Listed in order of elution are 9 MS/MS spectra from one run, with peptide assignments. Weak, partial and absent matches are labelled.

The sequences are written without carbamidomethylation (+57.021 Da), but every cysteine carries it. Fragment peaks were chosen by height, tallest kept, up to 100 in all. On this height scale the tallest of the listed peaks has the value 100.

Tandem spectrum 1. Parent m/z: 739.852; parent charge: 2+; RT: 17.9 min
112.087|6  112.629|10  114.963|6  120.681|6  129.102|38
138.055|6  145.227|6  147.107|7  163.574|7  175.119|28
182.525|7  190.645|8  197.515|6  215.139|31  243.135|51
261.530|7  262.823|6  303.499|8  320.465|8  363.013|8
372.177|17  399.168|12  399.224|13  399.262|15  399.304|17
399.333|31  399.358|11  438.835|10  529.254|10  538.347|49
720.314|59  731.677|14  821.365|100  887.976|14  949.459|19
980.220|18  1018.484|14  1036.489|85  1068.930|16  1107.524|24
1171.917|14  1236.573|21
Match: LEEASKTAEESER [near certain]
Calculated mass: 1477.6896 Da
Explained intensity: 54%
Precursor neutral mass: 1477.689 Da
Matched peaks: 112.087 is imm(R-17), 175.119 is y1, 215.139 is a2, 243.135 is b2, 372.177 is b3, 720.314 is y6, 821.365 is y7, 949.459 is y8, 1018.484 is y9-18, 1036.489 is y9, 1107.524 is y10, 1236.573 is y11

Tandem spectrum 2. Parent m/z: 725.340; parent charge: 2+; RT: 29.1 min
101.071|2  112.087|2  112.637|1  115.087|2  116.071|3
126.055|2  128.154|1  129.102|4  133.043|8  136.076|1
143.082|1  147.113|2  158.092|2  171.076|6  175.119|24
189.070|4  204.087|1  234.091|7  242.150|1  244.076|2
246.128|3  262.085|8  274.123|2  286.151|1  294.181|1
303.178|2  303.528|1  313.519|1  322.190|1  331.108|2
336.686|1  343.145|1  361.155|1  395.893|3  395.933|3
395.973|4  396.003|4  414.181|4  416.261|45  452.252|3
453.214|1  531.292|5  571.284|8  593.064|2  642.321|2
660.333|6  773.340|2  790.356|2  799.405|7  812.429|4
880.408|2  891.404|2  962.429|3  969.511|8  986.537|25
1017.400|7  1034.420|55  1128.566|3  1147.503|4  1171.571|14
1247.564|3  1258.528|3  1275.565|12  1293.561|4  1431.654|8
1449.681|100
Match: CTSDGLREDLQR [near certain]
Calculated mass: 1448.6678 Da
Explained intensity: 78%
Precursor neutral mass: 1448.665 Da
Matched peaks: 101.071 is imm(Q), 112.087 is imm(R-17), 133.043 is a1, 158.092 is y1-17, 175.119 is y1, 234.091 is a2, 242.150 is int LQ, 244.076 is b2-18, 262.085 is b2, 286.151 is y2-17, 303.178 is y2, 331.108 is b3-18, 416.261 is y3, 531.292 is y4, 642.321 is y5-18, 660.333 is y5, 790.356 is b7, 799.405 is y6-17, 969.511 is y8-17, 986.537 is y8, 1017.400 is b9-17, 1034.420 is b9, 1147.503 is b10, 1171.571 is y10-17, 1247.564 is a11, 1258.528 is b11-17, 1275.565 is b11, 1449.681 is parent

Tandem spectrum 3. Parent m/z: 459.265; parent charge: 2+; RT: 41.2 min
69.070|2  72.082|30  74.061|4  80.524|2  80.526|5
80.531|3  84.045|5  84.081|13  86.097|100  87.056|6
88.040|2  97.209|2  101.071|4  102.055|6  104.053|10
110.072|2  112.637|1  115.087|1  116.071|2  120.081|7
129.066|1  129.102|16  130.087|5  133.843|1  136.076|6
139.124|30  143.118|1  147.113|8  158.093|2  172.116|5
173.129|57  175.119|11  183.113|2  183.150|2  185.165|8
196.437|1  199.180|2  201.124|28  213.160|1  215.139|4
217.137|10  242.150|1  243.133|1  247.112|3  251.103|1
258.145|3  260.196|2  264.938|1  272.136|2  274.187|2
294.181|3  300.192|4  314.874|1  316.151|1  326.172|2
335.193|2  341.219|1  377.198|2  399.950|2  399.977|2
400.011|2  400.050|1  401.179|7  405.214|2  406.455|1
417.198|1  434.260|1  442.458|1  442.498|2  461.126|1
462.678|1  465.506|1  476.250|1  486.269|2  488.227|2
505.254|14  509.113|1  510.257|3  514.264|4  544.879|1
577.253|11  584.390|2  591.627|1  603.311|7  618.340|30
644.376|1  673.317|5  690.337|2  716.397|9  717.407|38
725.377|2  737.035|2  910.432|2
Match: SLVIQAMR [near certain]
Calculated mass: 916.5164 Da
Explained intensity: 58%
Precursor neutral mass: 916.515 Da
Matched peaks: 72.082 is imm(V), 84.045 is imm(Q-17), 86.097 is imm(L/I), 101.071 is imm(Q), 104.053 is imm(M), 158.093 is y1-17, 173.129 is a2, 175.119 is y1, 183.113 is b2-18, 185.165 is int LV-28, 201.124 is b2, 213.160 is int LV, 242.150 is int IQ, 300.192 is b3, 341.219 is int VIQ, 377.198 is y3, 488.227 is y4-17, 505.254 is y4, 618.340 is y5, 717.407 is y6

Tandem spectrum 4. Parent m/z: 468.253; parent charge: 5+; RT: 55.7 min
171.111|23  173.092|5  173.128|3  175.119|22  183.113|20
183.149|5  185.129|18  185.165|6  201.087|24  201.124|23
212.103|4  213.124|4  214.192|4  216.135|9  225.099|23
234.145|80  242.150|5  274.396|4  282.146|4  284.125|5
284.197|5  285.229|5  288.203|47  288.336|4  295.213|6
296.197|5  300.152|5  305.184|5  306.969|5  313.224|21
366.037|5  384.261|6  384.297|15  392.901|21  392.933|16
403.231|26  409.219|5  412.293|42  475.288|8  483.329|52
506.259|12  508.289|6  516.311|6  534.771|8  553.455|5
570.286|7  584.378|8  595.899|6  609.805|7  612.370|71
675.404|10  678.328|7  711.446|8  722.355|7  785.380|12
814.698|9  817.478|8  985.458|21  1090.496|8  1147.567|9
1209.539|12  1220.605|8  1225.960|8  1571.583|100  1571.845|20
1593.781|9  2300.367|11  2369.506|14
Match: KLAVAEVALSHAEDRIEAAESK [very likely]
Calculated mass: 2336.2336 Da
Explained intensity: 36%
Precursor neutral mass: 2336.229 Da
Matched peaks: 173.092 is y3-18^2+, 214.192 is a2, 216.135 is y2-18, 234.145 is y2, 242.150 is int AVA, 284.197 is int LAV, 285.229 is a3, 295.213 is b3-18, 296.197 is b3-17, 313.224 is b3, 384.297 is a4, 409.219 is int ALSH, 412.293 is b4, 483.329 is b5, 584.378 is a6, 609.805 is y11^2+, 612.370 is b6, 678.328 is y12^2+, 711.446 is b7, 1147.567 is y10

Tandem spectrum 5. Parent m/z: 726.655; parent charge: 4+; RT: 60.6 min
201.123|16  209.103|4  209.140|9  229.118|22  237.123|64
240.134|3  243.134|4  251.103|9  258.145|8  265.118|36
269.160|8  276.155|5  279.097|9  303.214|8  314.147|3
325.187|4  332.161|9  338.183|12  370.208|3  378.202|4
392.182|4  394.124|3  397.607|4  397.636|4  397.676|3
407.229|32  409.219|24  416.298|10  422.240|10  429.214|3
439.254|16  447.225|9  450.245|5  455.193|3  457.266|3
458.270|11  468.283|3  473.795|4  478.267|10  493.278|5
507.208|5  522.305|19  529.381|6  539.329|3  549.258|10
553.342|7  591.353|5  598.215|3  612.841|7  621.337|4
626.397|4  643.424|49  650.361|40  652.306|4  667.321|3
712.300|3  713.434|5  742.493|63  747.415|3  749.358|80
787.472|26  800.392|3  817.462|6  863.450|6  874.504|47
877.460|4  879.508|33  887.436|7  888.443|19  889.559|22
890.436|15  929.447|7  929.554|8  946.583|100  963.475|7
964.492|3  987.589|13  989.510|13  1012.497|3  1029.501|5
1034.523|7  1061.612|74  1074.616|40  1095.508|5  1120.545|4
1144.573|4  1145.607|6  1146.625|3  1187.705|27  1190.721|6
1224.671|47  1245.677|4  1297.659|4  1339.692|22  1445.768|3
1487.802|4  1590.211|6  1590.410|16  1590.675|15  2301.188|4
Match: SIHAIQPPLNAQYVLIRPSSISELEK [very likely]
Calculated mass: 2902.5916 Da
Explained intensity: 11%
Precursor neutral mass: 2902.591 Da
Matched peaks: 201.123 is b2, 258.145 is y2-18, 276.155 is y2, 338.183 is b3, 409.219 is b4, 522.305 is b5, 621.337 is y11-17^2+, 650.361 is b6, 747.415 is b7, 817.462 is y14^2+, 989.510 is y9, 1145.607 is y10

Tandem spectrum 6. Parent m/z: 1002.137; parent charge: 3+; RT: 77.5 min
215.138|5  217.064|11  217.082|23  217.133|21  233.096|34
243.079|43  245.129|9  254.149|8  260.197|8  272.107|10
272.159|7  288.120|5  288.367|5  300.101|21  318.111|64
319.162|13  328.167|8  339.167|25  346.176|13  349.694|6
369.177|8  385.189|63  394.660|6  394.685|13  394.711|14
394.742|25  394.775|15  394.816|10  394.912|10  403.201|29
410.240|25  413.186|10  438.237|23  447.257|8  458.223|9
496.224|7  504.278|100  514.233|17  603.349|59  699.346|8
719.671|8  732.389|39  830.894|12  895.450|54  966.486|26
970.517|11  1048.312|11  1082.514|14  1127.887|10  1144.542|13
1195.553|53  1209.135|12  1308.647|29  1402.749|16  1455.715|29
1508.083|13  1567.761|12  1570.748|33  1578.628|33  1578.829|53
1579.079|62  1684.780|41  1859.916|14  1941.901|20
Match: EMGITDAPFTGSLNDFLNDAYEVGKDGK [near certain]
Calculated mass: 3003.3808 Da
Explained intensity: 58%
Precursor neutral mass: 3003.389 Da
Matched peaks: 215.138 is int IT, 217.082 is int TD, 217.133 is int PF-28, 233.096 is a2, 243.079 is b2-18, 245.129 is int PF, 254.149 is int GIT-18, 272.159 is int GIT, 288.120 is int TDA, 300.101 is b3-18, 318.111 is b3, 319.162 is y3, 328.167 is int PFT-18, 346.176 is int PFT, 403.201 is int MGIT, 413.186 is b4-18, 447.257 is y4, 504.278 is y5, 514.233 is b5-18, 603.349 is y6, 732.389 is y7, 895.450 is y8, 966.486 is y9, 1195.553 is y11, 1308.647 is y12, 1455.715 is y13, 1570.748 is y14, 1684.780 is y15, 1941.901 is y18

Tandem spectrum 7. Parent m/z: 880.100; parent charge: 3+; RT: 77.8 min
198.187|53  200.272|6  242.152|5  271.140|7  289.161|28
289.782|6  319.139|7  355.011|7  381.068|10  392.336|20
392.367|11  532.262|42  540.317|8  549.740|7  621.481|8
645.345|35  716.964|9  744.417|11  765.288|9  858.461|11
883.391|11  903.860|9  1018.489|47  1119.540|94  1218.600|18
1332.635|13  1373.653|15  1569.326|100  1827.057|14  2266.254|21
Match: AASSM(+15.99)LANGVLAFGNVTCNVLGWNR [very likely]
Calculated mass: 2637.2792 Da
Explained intensity: 49%
Precursor neutral mass: 2637.278 Da
Matched peaks: 271.140 is int NGV, 289.161 is y2, 319.139 is int FGN, 532.262 is y4, 645.345 is y5, 744.417 is y6, 858.461 is y7, 1018.489 is y8, 1119.540 is y9, 1218.600 is y10, 1332.635 is y11

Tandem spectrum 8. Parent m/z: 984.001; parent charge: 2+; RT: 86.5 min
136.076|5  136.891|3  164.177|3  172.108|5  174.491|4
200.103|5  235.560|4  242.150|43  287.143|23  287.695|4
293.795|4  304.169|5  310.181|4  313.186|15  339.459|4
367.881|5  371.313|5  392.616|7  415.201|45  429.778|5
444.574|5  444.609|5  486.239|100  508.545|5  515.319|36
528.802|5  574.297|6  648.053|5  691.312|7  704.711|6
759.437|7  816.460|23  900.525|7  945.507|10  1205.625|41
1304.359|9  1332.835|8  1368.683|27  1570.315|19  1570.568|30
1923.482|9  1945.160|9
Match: (+42.01)-MLQAIYPYEGPFPGTLK [near certain]
Calculated mass: 1965.9910 Da
Explained intensity: 68%
Precursor neutral mass: 1965.987 Da
Matched peaks: 136.076 is imm(Y), 172.108 is int QA-28, 200.103 is int QA, 242.150 is int LQ, 287.143 is b2, 313.186 is int LQA, 415.201 is b3, 486.239 is b4, 515.319 is y5, 691.312 is int PYEGPF, 759.437 is y7, 816.460 is y8, 945.507 is y9, 1205.625 is y11, 1368.683 is y12

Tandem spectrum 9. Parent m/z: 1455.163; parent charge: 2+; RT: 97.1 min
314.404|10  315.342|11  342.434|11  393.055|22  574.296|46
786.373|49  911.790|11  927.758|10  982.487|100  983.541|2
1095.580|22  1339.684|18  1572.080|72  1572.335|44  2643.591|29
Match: DGFLSLMGEDLNMFEDIPVPDNEVGR [toss-up]
Precursor neutral mass: 2908.311 Da
Matched peaks: 574.296 is y5, 786.373 is y7, 982.487 is y9, 1095.580 is y10

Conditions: This sample is of Schistosoma mansoni origin. Sample conditions: material: esophageal fragment; time: adult, 45 days after mouse infection. The protease used was trypsin.